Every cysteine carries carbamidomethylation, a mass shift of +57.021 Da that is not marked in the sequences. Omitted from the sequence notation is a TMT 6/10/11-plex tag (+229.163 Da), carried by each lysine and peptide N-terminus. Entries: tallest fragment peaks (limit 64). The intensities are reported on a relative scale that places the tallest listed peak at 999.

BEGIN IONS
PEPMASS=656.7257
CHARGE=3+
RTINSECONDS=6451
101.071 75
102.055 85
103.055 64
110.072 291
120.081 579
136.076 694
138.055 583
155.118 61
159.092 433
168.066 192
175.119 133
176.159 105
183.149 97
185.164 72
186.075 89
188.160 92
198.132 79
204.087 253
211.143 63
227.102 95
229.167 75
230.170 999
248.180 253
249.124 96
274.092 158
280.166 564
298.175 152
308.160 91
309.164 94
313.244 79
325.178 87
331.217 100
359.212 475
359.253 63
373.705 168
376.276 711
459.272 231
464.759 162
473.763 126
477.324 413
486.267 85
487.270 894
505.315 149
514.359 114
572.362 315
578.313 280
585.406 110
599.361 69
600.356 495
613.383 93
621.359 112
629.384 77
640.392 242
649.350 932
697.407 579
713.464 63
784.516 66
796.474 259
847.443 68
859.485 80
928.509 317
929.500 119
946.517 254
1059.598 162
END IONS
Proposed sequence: YGQAPLSLLVGYTK (0.99)
Monoisotopic mass: 1967.1497 Da | Matched intensity: 46% | From protein: Vitamin D-binding protein (GC, A0A8P0TJY2) | Position in protein: 184-197 | Organism: Canis lupus | Observed mass: 1967.155 Da | Peptide ends: one end was not made by the enzyme
Annotation:
230.170 → intact tag
649.350 → b4
376.276 → y1
136.076 → immonium Y
697.407 → y4
280.166 → int. PLS-H2O
477.324 → y2
928.509 → b7-H2O
578.313 → b3
796.474 → y5
946.517 → b7
640.392 → y3
1059.598 → b8
298.175 → int. PLS
929.500 → b7-NH3
621.359 → a4
859.485 → b6
101.071 → immonium Q
359.253 → y1-NH3

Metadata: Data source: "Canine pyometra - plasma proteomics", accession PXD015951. Source species: Canis lupus familiaris. Experimental condition: material: blood plasma. Protein cleavage by trypsin. Spectra from Q Exactive Plus.